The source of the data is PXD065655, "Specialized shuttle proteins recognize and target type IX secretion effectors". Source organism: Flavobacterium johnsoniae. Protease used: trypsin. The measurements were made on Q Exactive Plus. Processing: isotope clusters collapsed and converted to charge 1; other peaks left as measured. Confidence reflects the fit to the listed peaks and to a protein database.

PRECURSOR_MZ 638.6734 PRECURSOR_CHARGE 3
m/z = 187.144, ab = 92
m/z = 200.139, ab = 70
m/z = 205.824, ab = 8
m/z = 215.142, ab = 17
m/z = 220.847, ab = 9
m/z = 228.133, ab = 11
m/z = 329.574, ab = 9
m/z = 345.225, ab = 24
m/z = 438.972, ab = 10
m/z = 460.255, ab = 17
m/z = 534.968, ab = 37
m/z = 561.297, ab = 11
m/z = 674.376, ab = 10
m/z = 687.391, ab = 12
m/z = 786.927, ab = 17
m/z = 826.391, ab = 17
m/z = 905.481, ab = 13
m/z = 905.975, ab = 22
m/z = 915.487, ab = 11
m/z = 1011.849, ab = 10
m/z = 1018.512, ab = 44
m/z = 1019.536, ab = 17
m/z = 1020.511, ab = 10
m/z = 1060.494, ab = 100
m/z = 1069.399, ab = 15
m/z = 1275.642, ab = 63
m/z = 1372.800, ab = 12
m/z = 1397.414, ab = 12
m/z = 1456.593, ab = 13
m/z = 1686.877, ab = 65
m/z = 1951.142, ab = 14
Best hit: NINAQNLKGESALTN[+0.9840]AVR (90%)
PTMs: deamidation on N15 | Precursor mass error: +0.9 ppm | Share of listed intensity explained: 34% | Protein's organism: Flavobacterium johnsoniae
Peak annotations:
m/z = 187.144, ab = 92, label = unassigned
m/z = 200.139, ab = 70, label = a2+
m/z = 205.824, ab = 8, label = unassigned
m/z = 215.142, ab = 17, label = unassigned
m/z = 220.847, ab = 9, label = unassigned
m/z = 228.133, ab = 11, label = b2+
m/z = 329.574, ab = 9, label = unassigned
m/z = 345.225, ab = 24, label = y3+
m/z = 438.972, ab = 10, label = unassigned
m/z = 460.255, ab = 17, label = y4+
m/z = 534.968, ab = 37, label = unassigned
m/z = 561.297, ab = 11, label = y5+
m/z = 674.376, ab = 10, label = y6+
m/z = 687.391, ab = 12, label = unassigned
m/z = 786.927, ab = 17, label = y15++
m/z = 826.391, ab = 17, label = unassigned
m/z = 905.481, ab = 13, label = unassigned
m/z = 905.975, ab = 22, label = unassigned
m/z = 915.487, ab = 11, label = unassigned
m/z = 1011.849, ab = 10, label = unassigned
m/z = 1018.512, ab = 44, label = y10+
m/z = 1019.536, ab = 17, label = unassigned
m/z = 1020.511, ab = 10, label = unassigned
m/z = 1060.494, ab = 100, label = unassigned
m/z = 1069.399, ab = 15, label = unassigned
m/z = 1275.642, ab = 63, label = unassigned
m/z = 1372.800, ab = 12, label = unassigned
m/z = 1397.414, ab = 12, label = unassigned
m/z = 1456.593, ab = 13, label = unassigned
m/z = 1686.877, ab = 65, label = y16+
m/z = 1951.142, ab = 14, label = unassigned